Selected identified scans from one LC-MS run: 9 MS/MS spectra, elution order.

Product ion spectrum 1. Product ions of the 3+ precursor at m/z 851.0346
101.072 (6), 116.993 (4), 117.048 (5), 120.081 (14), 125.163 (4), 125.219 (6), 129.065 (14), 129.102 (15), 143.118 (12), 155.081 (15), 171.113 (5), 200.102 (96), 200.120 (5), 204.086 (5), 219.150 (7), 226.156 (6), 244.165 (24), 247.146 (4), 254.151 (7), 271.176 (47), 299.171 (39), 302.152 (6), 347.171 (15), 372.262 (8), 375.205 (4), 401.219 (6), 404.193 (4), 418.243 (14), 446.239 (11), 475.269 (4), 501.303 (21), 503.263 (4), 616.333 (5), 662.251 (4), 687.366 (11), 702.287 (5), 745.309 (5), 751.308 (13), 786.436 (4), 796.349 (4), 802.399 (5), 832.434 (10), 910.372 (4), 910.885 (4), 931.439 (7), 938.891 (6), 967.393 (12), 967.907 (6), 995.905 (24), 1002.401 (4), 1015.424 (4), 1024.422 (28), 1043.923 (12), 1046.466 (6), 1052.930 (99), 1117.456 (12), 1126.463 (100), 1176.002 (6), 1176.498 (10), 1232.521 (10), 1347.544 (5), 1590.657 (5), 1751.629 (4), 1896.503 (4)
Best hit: GAAVFGGGGGGGDDKDGEDEDADEKPK picked at isotope +1
Estimated confidence: confident
Also possible: nothing close
Modifications: none; Bonds covered: 20 of 26; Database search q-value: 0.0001; Neutral mass: 2550.082 Da (M+1 peak)
Peaks accounted for:
101.072 6 a2
116.993 4 ?
117.048 5 ?
120.081 14 Imm-F
125.163 4 ?
125.219 6 ?
129.065 14 b2
129.102 15 y1-H2O
143.118 12 internal-AV-CO
155.081 15 ?
171.113 5 internal-AV
200.102 96 b3
200.120 5 ?
204.086 5 ?
219.150 7 internal-VF-CO
226.156 6 y2-H2O
244.165 24 y2
247.146 4 internal-VF
254.151 7 ?
271.176 47 a4
299.171 39 b4
302.152 6 ?
347.171 15 ?
372.262 8 y3
375.205 4 internal-AVFG
401.219 6 ?
404.193 4 ?
418.243 14 a5
446.239 11 b5
475.269 4 a6
501.303 21 y4
503.263 4 b6
616.333 5 y5
662.251 4 ?
687.366 11 y6
702.287 5 ?
745.309 5 ?
751.308 13 ?
786.436 4 ?
796.349 4 ?
802.399 5 y7
832.434 10 ?
910.372 4 y17^2+
910.885 4 ?
931.439 7 y8
938.891 6 y18^2+
967.393 12 y19^2+
967.907 6 ?
995.905 24 y20^2+
1002.401 4 ?
1015.424 4 y21-H2O^2+
1024.422 28 y21^2+
1043.923 12 y22-H2O^2+
1046.466 6 y9
1052.930 99 y22^2+
1117.456 12 y23-H2O^2+
1126.463 100 y23^2+
1176.002 6 y24^2+
1176.498 10 y24^2+ 13C
1232.521 10 y11
1347.544 5 y12
1590.657 5 y14
1751.629 4 ?
1896.503 4 ?

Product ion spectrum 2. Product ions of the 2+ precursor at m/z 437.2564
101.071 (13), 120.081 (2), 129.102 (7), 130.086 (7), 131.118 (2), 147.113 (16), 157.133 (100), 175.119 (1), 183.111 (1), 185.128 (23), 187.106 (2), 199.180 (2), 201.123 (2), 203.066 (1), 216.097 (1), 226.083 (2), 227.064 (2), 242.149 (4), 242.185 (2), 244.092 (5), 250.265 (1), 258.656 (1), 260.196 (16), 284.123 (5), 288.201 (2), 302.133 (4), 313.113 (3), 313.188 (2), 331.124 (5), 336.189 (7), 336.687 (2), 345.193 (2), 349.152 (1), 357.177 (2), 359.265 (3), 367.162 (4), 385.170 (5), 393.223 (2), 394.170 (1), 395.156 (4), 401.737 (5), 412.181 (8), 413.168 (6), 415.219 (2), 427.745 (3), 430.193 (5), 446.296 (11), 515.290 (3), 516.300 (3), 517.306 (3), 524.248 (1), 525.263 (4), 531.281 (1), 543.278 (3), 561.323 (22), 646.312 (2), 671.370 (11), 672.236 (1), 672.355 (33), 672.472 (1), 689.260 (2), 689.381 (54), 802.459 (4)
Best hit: ALQN[+0.9840]SVLK
Estimated confidence: confident
Also possible: nothing close
Modifications: deamidation on N4; Bonds covered: 7 of 7; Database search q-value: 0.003; Neutral mass: 872.498 Da
Peaks accounted for:
101.071 13 Imm-Q
120.081 2 ?
129.102 7 y1-H2O
130.086 7 y1-NH3
131.118 2 ?
147.113 16 y1
157.133 100 a2
175.119 1 ?
183.111 1 ?
185.128 23 b2
187.106 2 internal-SV
199.180 2 ?
201.123 2 ?
203.066 1 internal-N[+0.9840]S
216.097 1 internal-QN[+0.9840]-CO
226.083 2 ?
227.064 2 ?
242.149 4 internal-LQ
242.185 2 y2-H2O
244.092 5 internal-QN[+0.9840]
250.265 1 ?
258.656 1 ?
260.196 16 y2
284.123 5 internal-N[+0.9840]SV-H2O
288.201 2 ?
302.133 4 internal-N[+0.9840]SV
313.113 3 internal-QN[+0.9840]S-H2O
313.188 2 b3
331.124 5 internal-QN[+0.9840]S
336.189 7 y6-H2O^2+
336.687 2 ?
345.193 2 y6^2+
349.152 1 ?
357.177 2 internal-LQN[+0.9840]
359.265 3 y3
367.162 4 ?
385.170 5 ?
393.223 2 y7-NH3^2+
394.170 1 ?
395.156 4 ?
401.737 5 y7^2+
412.181 8 ?
413.168 6 ?
415.219 2 internal-N[+0.9840]SVL
427.745 3 ?
430.193 5 internal-QN[+0.9840]SV
446.296 11 y4
515.290 3 ?
516.300 3 ?
517.306 3 ?
524.248 1 ?
525.263 4 ?
531.281 1 ?
543.278 3 ?
561.323 22 y5
646.312 2 ?
671.370 11 y6-H2O
672.236 1 ?
672.355 33 y6-NH3
672.472 1 ?
689.260 2 ?
689.381 54 y6
802.459 4 y7

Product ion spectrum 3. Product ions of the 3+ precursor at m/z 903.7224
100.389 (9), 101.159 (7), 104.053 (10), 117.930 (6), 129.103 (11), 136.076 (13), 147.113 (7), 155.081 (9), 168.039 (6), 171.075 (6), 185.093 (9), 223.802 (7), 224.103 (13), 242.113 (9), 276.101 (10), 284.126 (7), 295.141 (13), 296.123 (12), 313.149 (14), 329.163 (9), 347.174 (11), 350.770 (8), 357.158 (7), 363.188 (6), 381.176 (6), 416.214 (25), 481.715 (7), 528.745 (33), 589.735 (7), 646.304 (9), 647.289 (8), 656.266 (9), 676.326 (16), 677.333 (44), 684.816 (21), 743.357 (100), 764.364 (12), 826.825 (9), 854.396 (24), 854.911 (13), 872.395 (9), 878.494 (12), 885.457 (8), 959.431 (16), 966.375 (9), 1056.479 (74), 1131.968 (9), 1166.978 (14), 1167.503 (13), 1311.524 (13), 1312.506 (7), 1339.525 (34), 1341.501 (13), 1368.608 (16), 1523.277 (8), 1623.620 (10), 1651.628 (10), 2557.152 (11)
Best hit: MGSVADDDRDNYPGSAPSEPPGESEK picked at isotope +2
Estimated confidence: fairly confident
Also possible: nothing close
Modifications: none; Bonds covered: 10 of 25; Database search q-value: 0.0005; Neutral mass: 2708.145 Da (M+2 peak)
Peaks accounted for:
100.389 9 ?
101.159 7 ?
104.053 10 Imm-M
117.930 6 ?
129.103 11 y1-H2O
136.076 13 Imm-Y
147.113 7 y1
155.081 9 internal-PG
168.039 6 ?
171.075 6 ?
185.093 9 internal-PS
223.802 7 ?
224.103 13 internal-PGS-H2O
242.113 9 internal-PGS
276.101 10 b3
284.126 7 internal-PGE
295.141 13 ?
296.123 12 ?
313.149 14 internal-PGSA
329.163 9 ?
347.174 11 ?
350.770 8 ?
357.158 7 b4-H2O
363.188 6 y3
381.176 6 internal-EPPG
416.214 25 ?
481.715 7 ?
528.745 33 y10^2+
589.735 7 ?
646.304 9 y6
647.289 8 ?
656.266 9 ?
676.326 16 ?
677.333 44 ?
684.816 21 y14^2+
743.357 100 y7
764.364 12 ?
826.825 9 ?
854.396 24 y8-H2O
854.911 13 ?
872.395 9 y8
878.494 12 ?
885.457 8 ?
959.431 16 y9
966.375 9 ?
1056.479 74 y10
1131.968 9 ?
1166.978 14 y22^2+
1167.503 13 ?
1311.524 13 a12
1312.506 7 ?
1339.525 34 b12
1341.501 13 ?
1368.608 16 ?
1523.277 8 ?
1623.620 10 ?
1651.628 10 ?
2557.152 11 ?

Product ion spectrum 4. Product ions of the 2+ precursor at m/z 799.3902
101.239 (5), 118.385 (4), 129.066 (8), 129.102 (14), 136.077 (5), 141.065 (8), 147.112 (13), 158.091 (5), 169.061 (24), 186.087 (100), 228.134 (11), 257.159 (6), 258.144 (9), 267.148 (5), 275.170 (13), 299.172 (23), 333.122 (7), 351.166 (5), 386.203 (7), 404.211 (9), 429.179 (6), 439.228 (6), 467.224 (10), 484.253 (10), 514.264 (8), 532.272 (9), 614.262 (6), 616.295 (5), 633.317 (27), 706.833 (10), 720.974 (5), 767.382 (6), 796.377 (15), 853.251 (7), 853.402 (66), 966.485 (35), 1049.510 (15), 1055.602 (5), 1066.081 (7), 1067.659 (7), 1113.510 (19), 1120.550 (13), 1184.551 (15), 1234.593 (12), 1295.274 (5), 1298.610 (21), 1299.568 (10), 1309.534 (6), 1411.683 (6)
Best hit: GQLNAM[+15.9949]LGYTQEQK picked at isotope +1
Estimated confidence: confident
Also possible: nothing close
Modifications: oxidation on M6; Bonds covered: 12 of 13; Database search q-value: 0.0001; Neutral mass: 1596.766 Da (M+1 peak)
Peaks accounted for:
101.239 5 ?
118.385 4 ?
129.066 8 ?
129.102 14 y1-H2O
136.077 5 Imm-Y
141.065 8 ?
147.112 13 y1
158.091 5 a2
169.061 24 b2-NH3
186.087 100 b2
228.134 11 internal-LN
257.159 6 y2-H2O
258.144 9 y2-NH3
267.148 5 ?
275.170 13 y2
299.172 23 b3
333.122 7 internal-NAM[+15.9949]
351.166 5 ?
386.203 7 y3-H2O
404.211 9 y3
429.179 6 ?
439.228 6 ?
467.224 10 b5-NH3
484.253 10 b5
514.264 8 y4-H2O
532.272 9 y4
614.262 6 b6-NH3
616.295 5 y5-NH3
633.317 27 y5
706.833 10 ?
720.974 5 ?
767.382 6 ?
796.377 15 y6
853.251 7 ?
853.402 66 y7
966.485 35 y8
1049.510 15 ?
1055.602 5 ?
1066.081 7 ?
1067.659 7 ?
1113.510 19 y9
1120.550 13 ?
1184.551 15 y10
1234.593 12 y11-CH4SO
1295.274 5 ?
1298.610 21 y11
1299.568 10 ?
1309.534 6 ?
1411.683 6 y12

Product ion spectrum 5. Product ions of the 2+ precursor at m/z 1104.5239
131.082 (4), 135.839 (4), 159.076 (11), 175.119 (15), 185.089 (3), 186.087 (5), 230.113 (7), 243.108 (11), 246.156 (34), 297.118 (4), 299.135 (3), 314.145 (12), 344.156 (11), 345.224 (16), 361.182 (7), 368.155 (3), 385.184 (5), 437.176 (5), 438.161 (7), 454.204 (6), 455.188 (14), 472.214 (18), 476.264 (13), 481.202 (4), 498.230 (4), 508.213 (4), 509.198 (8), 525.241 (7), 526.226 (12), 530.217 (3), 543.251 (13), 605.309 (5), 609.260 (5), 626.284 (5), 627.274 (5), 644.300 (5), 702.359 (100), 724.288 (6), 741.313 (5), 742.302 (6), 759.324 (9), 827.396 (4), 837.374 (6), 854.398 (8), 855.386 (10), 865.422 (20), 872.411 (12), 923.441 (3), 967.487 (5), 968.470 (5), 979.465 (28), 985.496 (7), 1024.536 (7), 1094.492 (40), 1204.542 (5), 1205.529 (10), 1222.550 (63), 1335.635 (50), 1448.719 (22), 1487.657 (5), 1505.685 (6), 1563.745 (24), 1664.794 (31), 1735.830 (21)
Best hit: SAANQATDLLQDNYPEMVAR picked at isotope +1
Estimated confidence: confident
Also possible: nothing close
Modifications: none; Bonds covered: 18 of 19; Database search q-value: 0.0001; Protein match: CRAL-TRIO domain-containing protein (AXG93_725s1190, A0A176WE05); Neutral mass: 2207.033 Da (M+1 peak)
Peaks accounted for:
131.082 4 a2
135.839 4 ?
159.076 11 b2
175.119 15 y1
185.089 3 ?
186.087 5 internal-AN
230.113 7 b3
243.108 11 internal-NQ
246.156 34 y2
297.118 4 ?
299.135 3 ?
314.145 12 internal-ANQ
344.156 11 b4
345.224 16 y3
361.182 7 ?
368.155 3 ?
385.184 5 internal-AANQ
437.176 5 ?
438.161 7 ?
454.204 6 b5-H2O
455.188 14 b5-NH3
472.214 18 b5
476.264 13 y4
481.202 4 ?
498.230 4 ?
508.213 4 ?
509.198 8 ?
525.241 7 b6-H2O
526.226 12 b6-NH3
530.217 3 ?
543.251 13 b6
605.309 5 y5
609.260 5 ?
626.284 5 b7-H2O
627.274 5 b7-NH3
644.300 5 b7
702.359 100 y6
724.288 6 ?
741.313 5 b8-H2O
742.302 6 b8-NH3
759.324 9 b8
827.396 4 ?
837.374 6 ?
854.398 8 b9-H2O
855.386 10 b9-NH3
865.422 20 y7
872.411 12 b9
923.441 3 y16-H2O^2+
967.487 5 b10-H2O
968.470 5 b10-NH3
979.465 28 y8
985.496 7 b10
1024.536 7 ?
1094.492 40 y9
1204.542 5 y10-H2O
1205.529 10 y10-NH3
1222.550 63 y10
1335.635 50 y11
1448.719 22 y12
1487.657 5 ?
1505.685 6 b14
1563.745 24 y13
1664.794 31 y14
1735.830 21 y15

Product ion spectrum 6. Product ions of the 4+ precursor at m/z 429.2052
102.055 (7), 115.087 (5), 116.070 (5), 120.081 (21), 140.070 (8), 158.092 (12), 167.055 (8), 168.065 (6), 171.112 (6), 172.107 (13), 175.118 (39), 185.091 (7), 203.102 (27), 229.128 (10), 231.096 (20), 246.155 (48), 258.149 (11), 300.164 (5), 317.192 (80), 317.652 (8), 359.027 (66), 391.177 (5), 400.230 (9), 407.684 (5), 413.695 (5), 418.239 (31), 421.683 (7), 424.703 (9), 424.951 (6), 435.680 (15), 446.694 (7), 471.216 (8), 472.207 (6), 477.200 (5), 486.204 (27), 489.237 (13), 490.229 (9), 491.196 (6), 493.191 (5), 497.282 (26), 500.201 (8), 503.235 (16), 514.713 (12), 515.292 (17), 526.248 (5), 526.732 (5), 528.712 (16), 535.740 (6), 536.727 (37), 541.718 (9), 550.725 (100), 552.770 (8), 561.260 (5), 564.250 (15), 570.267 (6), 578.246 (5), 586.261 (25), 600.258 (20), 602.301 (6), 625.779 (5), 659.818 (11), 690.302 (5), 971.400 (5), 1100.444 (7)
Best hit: TEFDVVLEEVPTAAR plus a calcium ion in place of two protons (+37.947 Da), site not determined
Estimated confidence: fairly confident
Also possible: nothing close
Neutral mass: 1712.792 Da
Peaks accounted for:
102.055 7 Imm-E
115.087 5 ?
116.070 5 ?
120.081 21 Imm-F
140.070 8 ?
158.092 12 y1-NH3
167.055 8 ?
168.065 6 ?
171.112 6 ?
172.107 13 ?
175.118 39 y1
185.091 7 ?
203.102 27 a2
229.128 10 y2-NH3
231.096 20 b2
246.155 48 y2
258.149 11 y5^2+
300.164 5 y3-NH3
317.192 80 y3
317.652 8 ?
359.027 66 ?
391.177 5 ?
400.230 9 y4-H2O
407.684 5 ?
413.695 5 ?
418.239 31 y4
421.683 7 ?
424.703 9 precursor-H2O^4+
424.951 6 precursor-NH3^4+
435.680 15 ?
446.694 7 y8-H2O^2+
471.216 8 ?
472.207 6 ?
477.200 5 ?
486.204 27 ?
489.237 13 ?
490.229 9 ?
491.196 6 ?
493.191 5 b4
497.282 26 y5-H2O
500.201 8 ?
503.235 16 y9-H2O^2+
514.713 12 ?
515.292 17 y5
526.248 5 ?
526.732 5 ?
528.712 16 ?
535.740 6 ?
536.727 37 ?
541.718 9 ?
550.725 100 ?
552.770 8 y10-H2O^2+
561.260 5 ?
564.250 15 ?
570.267 6 ?
578.246 5 ?
586.261 25 ?
600.258 20 ?
602.301 6 y11-H2O^2+
625.779 5 ?
659.818 11 y12-H2O^2+
690.302 5 ?
971.400 5 b8
1100.444 7 b9

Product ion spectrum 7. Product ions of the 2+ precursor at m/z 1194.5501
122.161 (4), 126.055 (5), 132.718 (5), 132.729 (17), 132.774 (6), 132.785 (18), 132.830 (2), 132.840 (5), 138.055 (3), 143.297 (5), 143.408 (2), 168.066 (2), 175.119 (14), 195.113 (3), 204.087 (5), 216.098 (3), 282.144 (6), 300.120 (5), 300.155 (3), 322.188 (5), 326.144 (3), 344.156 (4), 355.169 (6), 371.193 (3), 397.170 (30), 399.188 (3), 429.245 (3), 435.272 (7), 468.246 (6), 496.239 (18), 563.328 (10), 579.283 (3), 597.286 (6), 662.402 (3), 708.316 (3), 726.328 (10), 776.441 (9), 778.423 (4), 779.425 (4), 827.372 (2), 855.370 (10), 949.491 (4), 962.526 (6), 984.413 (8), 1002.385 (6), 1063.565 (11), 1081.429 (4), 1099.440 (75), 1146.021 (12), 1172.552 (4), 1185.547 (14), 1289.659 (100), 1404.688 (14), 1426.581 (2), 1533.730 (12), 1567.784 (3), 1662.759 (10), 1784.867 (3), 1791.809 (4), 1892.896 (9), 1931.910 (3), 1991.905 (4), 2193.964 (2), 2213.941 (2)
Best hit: PPSDVTEEEDPETWNVQLFR
Estimated confidence: confident
Also possible: nothing close
Modifications: none; Bonds covered: 18 of 19; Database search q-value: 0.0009; Neutral mass: 2387.086 Da; Termini: one end was not made by the enzyme
Peaks accounted for:
122.161 4 ?
126.055 5 ?
132.718 5 ?
132.729 17 ?
132.774 6 ?
132.785 18 ?
132.830 2 ?
132.840 5 ?
138.055 3 ?
143.297 5 ?
143.408 2 ?
168.066 2 ?
175.119 14 y1
195.113 3 b2
204.087 5 ?
216.098 3 ?
282.144 6 b3
300.120 5 internal-PSD
300.155 3 ?
322.188 5 y2
326.144 3 ?
344.156 4 ?
355.169 6 ?
371.193 3 ?
397.170 30 b4
399.188 3 internal-PSDV
429.245 3 ?
435.272 7 y3
468.246 6 a5
496.239 18 b5
563.328 10 y4
579.283 3 ?
597.286 6 b6
662.402 3 y5
708.316 3 b7-H2O
726.328 10 b7
776.441 9 y6
778.423 4 ?
779.425 4 ?
827.372 2 a8
855.370 10 b8
949.491 4 ?
962.526 6 y7
984.413 8 b9
1002.385 6 ?
1063.565 11 y8
1081.429 4 b10-H2O
1099.440 75 b10
1146.021 12 y19^2+
1172.552 4 ?
1185.547 14 precursor-H2O^2+
1289.659 100 y10
1404.688 14 y11
1426.581 2 b13
1533.730 12 y12
1567.784 3 ?
1662.759 10 y13
1784.867 3 ?
1791.809 4 y14
1892.896 9 ?
1931.910 3 ?
1991.905 4 ?
2193.964 2 ?
2213.941 2 ?

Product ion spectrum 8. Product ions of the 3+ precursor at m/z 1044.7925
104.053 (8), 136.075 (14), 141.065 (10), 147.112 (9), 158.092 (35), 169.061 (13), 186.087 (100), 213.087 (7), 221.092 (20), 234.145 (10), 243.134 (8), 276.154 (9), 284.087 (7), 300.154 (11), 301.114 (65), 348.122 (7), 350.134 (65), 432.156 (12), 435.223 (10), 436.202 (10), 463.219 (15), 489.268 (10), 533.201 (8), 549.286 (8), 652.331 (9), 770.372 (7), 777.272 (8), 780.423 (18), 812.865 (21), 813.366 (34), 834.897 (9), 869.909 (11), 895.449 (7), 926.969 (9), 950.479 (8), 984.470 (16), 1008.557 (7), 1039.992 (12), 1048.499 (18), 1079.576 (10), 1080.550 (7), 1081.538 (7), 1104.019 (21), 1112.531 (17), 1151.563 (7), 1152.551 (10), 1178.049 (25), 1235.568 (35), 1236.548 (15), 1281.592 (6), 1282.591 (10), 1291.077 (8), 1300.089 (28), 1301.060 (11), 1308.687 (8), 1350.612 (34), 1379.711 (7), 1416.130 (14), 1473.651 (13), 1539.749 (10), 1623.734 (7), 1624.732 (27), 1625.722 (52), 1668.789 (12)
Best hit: NADMTEDMQQDAIEC[+57.0215]ATQALDKYNVEK picked at isotope +1
Estimated confidence: confident
Also possible: nothing close
Modifications: carbamidomethylation on C15; Bonds covered: 21 of 26; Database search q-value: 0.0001; Neutral mass: 3131.356 Da (M+1 peak)
Peaks accounted for:
104.053 8 Imm-M
136.075 14 Imm-Y
141.065 10 ?
147.112 9 y1
158.092 35 a2
169.061 13 b2-NH3
186.087 100 b2
213.087 7 ?
221.092 20 ?
234.145 10 ?
243.134 8 internal-IE
276.154 9 y2
284.087 7 b3-NH3
300.154 11 internal-DAI
301.114 65 b3
348.122 7 internal-DMT
350.134 65 ?
432.156 12 b4
435.223 10 ?
436.202 10 ?
463.219 15 ?
489.268 10 y4
533.201 8 b5
549.286 8 ?
652.331 9 y5
770.372 7 y13^2+
777.272 8 b7
780.423 18 y6
812.865 21 ?
813.366 34 ?
834.897 9 y14^2+
869.909 11 ?
895.449 7 y7
926.969 9 y16^2+
950.479 8 ?
984.470 16 y17^2+
1008.557 7 ?
1039.992 12 y18-NH3^2+
1048.499 18 y18^2+
1079.576 10 y9
1080.550 7 ?
1081.538 7 ?
1104.019 21 y19-NH3^2+
1112.531 17 y19^2+
1151.563 7 ?
1152.551 10 ?
1178.049 25 y20^2+
1235.568 35 y21^2+
1236.548 15 ?
1281.592 6 ?
1282.591 10 ?
1291.077 8 y22-H2O^2+
1300.089 28 y22^2+
1301.060 11 ?
1308.687 8 y11
1350.612 34 y23^2+
1379.711 7 y12
1416.130 14 y24^2+
1473.651 13 y25^2+
1539.749 10 y13
1623.734 7 ?
1624.732 27 ?
1625.722 52 ?
1668.789 12 y14

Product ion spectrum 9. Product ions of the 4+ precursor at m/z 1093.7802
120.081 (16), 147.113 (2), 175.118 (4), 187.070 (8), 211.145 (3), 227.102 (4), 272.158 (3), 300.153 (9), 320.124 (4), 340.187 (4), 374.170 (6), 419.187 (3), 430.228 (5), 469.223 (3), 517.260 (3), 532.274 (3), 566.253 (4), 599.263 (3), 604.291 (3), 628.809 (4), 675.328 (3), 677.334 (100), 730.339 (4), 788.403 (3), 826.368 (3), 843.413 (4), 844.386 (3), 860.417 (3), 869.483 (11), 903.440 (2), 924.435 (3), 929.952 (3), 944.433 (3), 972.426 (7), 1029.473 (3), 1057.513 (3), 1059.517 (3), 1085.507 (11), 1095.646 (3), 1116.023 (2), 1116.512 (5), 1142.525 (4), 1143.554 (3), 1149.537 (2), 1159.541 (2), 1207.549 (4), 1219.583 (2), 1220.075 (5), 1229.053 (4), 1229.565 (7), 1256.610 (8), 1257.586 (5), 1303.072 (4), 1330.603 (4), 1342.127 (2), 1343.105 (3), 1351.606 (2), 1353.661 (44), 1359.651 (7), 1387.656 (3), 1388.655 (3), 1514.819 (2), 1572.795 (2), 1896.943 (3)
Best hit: DAIPLEENFLSETQVSSAPEDKEPEFIPPQQDIASSPADK picked at isotope +3
Estimated confidence: fairly confident
Also possible: nothing close
Modifications: none; Bonds covered: 15 of 39; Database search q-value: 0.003; Protein match: Uncharacterized protein (MARPO_0081s0068, A0A2R6WKH0); Neutral mass: 4371.092 Da (M+3 peak)
Peaks accounted for:
120.081 16 Imm-F
147.113 2 y1
175.118 4 ?
187.070 8 b2
211.145 3 internal-IP
227.102 4 internal-PE
272.158 3 a3
300.153 9 b3
320.124 4 ?
340.187 4 internal-PLE
374.170 6 internal-PEF
419.187 3 ?
430.228 5 y4
469.223 3 internal-PLEE
517.260 3 y5
532.274 3 ?
566.253 4 internal-PPQQD
599.263 3 internal-PEDKE
604.291 3 y6
628.809 4 y12^2+
675.328 3 y7
677.334 100 y13^2+
730.339 4 internal-PLEENF
788.403 3 y8
826.368 3 ?
843.413 4 ?
844.386 3 ?
860.417 3 ?
869.483 11 ?
903.440 2 y9
924.435 3 ?
929.952 3 ?
944.433 3 ?
972.426 7 ?
1029.473 3 b9
1057.513 3 ?
1059.517 3 ?
1085.507 11 ?
1095.646 3 ?
1116.023 2 ?
1116.512 5 ?
1142.525 4 y11-NH3
1143.554 3 ?
1149.537 2 ?
1159.541 2 y11
1207.549 4 ?
1219.583 2 y22^2+
1220.075 5 y22^2+ 13C
1229.053 4 ?
1229.565 7 ?
1256.610 8 y12
1257.586 5 ?
1303.072 4 ?
1330.603 4 ?
1342.127 2 y25^2+
1343.105 3 ?
1351.606 2 ?
1353.661 44 y13
1359.651 7 ?
1387.656 3 ?
1388.655 3 ?
1514.819 2 ?
1572.795 2 ?
1896.943 3 ?

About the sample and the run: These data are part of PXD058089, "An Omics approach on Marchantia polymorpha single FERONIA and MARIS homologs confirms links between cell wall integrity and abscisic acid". The sample derives from Marchantia polymorpha. Conditions of this sample: run type: fraction series; material: thallus with rhizoids; pooled conditions: Tak-1, Tak-2, Mpfer-1, Mpmri-1; extract: strong cation exchange fractionation; fraction: SCX fraction 5. Digestion was done with trypsin. Measured on Q Exactive Plus (HCD).